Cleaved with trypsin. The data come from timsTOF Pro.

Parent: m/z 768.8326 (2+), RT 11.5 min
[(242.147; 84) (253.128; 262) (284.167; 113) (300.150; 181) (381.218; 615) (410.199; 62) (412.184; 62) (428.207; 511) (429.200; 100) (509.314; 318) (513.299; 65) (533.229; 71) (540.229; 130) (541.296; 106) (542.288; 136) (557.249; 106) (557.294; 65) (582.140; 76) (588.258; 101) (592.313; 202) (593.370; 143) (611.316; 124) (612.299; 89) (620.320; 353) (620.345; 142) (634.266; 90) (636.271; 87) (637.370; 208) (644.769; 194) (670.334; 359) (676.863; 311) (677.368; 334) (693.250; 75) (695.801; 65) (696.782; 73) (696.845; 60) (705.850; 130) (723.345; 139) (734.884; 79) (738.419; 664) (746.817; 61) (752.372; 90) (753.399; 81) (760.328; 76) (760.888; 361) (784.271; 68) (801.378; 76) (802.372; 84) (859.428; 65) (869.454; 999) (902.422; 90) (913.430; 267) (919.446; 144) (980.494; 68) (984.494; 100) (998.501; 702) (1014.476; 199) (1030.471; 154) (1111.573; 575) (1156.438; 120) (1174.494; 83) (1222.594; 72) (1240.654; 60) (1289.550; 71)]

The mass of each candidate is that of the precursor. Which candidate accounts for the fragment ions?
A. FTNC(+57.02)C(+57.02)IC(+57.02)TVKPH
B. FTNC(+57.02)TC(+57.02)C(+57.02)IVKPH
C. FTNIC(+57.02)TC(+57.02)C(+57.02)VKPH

Answer: B, FTNC(+57.02)TC(+57.02)C(+57.02)IVKPH. b and y ions that find a matching peak: 5 for A, 9 for B and 5 for C.

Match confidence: confident
What each peak is: 253.128 y2; 381.218 y3; 593.370 y5; 634.266 b10-NH3(2+); 636.271 y10-NH3(2+); 644.769 y10(2+); 753.399 y6; 760.328 precursor-NH3(2+); 784.271 b6; 913.430 y7; 1014.476 y8; 1156.438 b9; 1174.494 y9